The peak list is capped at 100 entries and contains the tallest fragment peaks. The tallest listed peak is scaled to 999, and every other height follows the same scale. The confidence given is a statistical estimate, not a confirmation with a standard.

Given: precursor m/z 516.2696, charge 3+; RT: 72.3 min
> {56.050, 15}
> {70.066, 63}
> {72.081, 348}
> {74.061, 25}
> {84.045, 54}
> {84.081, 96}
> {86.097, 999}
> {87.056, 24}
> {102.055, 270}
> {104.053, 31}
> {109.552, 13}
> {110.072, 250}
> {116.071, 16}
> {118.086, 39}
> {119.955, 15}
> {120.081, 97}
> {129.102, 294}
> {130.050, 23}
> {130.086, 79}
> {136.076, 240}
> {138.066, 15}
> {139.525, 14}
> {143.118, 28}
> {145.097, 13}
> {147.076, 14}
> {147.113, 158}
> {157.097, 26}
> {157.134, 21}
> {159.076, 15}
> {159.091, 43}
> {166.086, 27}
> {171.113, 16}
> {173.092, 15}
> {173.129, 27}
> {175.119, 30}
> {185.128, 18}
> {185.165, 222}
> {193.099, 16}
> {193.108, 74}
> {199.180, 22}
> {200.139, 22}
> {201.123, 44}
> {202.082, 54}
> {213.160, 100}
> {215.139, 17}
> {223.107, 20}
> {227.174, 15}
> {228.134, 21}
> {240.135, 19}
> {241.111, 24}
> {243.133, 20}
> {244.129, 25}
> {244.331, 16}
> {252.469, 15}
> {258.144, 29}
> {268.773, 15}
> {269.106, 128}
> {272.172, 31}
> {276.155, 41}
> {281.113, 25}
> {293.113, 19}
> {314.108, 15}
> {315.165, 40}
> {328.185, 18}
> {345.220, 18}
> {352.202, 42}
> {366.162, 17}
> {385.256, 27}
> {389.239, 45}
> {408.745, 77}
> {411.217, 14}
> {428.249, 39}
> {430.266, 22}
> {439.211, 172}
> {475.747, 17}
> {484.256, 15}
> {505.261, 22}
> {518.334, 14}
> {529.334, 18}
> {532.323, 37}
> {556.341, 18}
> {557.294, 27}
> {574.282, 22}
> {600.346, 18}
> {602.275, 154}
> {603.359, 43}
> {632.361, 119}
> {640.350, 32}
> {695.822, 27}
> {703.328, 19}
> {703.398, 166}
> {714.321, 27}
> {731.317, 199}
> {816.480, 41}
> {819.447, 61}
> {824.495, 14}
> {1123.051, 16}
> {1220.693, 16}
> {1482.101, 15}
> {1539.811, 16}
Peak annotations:
147.113  y1 +K
74.061  y1++
276.155  y2 +E
389.239  y3 +I
632.361  y5 +DK
703.398  y6 +A
352.202  y6++
816.480  y7 +L
408.745  y7++
269.106  b2 +HM
439.211  b4 +GL
602.275  b5 +Y
731.317  b6 +E
366.162  b6++
129.102  y1-H2O
130.086  y1-NH3
258.144  y2-H2O
241.111  a2
411.217  a4
574.282  a5
143.118  int GL-CO
157.134  int LA-CO
171.113  int GL
185.128  int LA
215.139  int EL-CO
243.133  int EL
244.129  int DK
293.113  int YE
315.165  int ADK
428.249  int LADK
84.045  imm. E-H2O
84.081  imm. K-NH3
86.097  imm. L/I
102.055  imm. E
104.053  imm. M
110.072  imm. H
136.076  imm. Y
Match: HMGLYELADKIEK
Confidence in the match: confident, 99%
Modifications: none; Elemental formula: C69H111N17O21S; Monoisotopic mass: 1545.7861 Da; Matched intensity: 65%; Cleavages seen: 9 of 12; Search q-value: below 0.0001; Protein: Isocitrate dehydrogenase [NAD] subunit 2, mitochondrial (CNAG_07363, J9VGW8); Organism: Cryptococcus neoformans

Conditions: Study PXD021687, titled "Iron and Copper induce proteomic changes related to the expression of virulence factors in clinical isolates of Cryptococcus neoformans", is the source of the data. Source organism: Cryptococcus neoformans VNI. The sample: strain: clinical isolate 2807 (VNI); material: cytoplasmic protein extract of yeast cells; medium: minimal medium. Protein cleavage by trypsin. Which instrument? Q Exactive HF.